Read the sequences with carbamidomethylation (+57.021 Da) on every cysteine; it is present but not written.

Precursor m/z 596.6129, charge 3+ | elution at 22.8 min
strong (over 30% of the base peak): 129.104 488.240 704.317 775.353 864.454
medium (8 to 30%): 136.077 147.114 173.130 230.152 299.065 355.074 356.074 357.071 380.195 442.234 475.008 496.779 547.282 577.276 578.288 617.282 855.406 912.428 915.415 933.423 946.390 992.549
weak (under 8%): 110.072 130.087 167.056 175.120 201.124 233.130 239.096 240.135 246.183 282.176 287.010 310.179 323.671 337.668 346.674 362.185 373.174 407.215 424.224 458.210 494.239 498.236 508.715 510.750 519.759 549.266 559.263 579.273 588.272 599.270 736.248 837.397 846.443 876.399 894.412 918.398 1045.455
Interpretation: ELHNTPYGTASEPS(fo)EK
Probability correct: 0.85
Molecular formula: C76H114N20O30 | Calculated monoisotopic mass: 1786.8010 Da | Share of listed intensity explained: 50% | Protein match: BTB/POZ domain-containing protein KCTD5 (KCTD5, Q9NXV2) | Observed mass: 1786.817 Da | Stretches of unproven order: E1-H3, T5-P6, P13-E15
Fragment assignments:
147.114,y1
488.240,y4
617.282,y5
704.317,y6
775.353,y7
876.399,y8
933.423,y9
380.195,b3
494.239,b4
346.674,b6^2+
855.406,b7
912.428,b8
129.104,y1-H2O
130.087,y1-NH3
373.174,y3-H2O
599.270,y5-H2O
915.415,y9-H2O
458.210,y9-H2O^2+
588.272,y11-H2O^2+
362.185,b3-H2O
577.276,b5-H2O
337.668,b6-H2O^2+
837.397,b7-H2O
894.412,b8-H2O
498.236,b9-H2O^2+
110.072,imm. H
136.077,imm. Y

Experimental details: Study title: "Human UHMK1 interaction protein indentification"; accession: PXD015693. The sample was prepared from Homo sapiens. Sample details: strain: HEK293T; material: cells; extract: anti-Flag M2 immunoprecipitate, SDS-PAGE gel; method: LCQ Classic ion trap MS/MS. The digestion used trypsin. Peptides were fragmented with HCD.